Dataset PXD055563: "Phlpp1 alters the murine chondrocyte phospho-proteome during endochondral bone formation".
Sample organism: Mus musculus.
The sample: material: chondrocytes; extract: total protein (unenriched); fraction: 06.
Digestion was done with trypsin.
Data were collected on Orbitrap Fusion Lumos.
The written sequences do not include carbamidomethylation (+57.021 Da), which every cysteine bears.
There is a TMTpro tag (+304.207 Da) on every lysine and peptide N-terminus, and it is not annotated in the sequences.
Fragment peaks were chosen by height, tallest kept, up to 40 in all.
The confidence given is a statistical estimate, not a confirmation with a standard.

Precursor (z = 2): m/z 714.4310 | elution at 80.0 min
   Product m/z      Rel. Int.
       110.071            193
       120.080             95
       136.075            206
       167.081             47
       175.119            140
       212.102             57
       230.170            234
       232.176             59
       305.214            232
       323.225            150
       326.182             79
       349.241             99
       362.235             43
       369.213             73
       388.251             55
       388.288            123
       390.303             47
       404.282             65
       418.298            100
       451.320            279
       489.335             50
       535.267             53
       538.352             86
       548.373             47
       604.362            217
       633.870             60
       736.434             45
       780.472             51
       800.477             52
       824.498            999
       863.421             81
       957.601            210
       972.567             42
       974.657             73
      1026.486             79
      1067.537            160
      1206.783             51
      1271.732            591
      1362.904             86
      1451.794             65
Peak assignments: 175.119 -> y1 +R; 824.498 -> y8; 418.298 -> b1 +L; 489.335 -> b2 +A; 604.362 -> b3 +D; 972.567 -> b7; 326.182 -> y3-NH3; 390.303 -> a1; 369.213 -> int. PTVA; 305.214 -> intact tag
Rank 1: LADPTVALPAR, 99%
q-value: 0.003
Protein: Equilibrative nucleoside transporter 1 (Slc29a1, Q9JIM1)
Position in protein: 63-73
Taxon: Mus musculus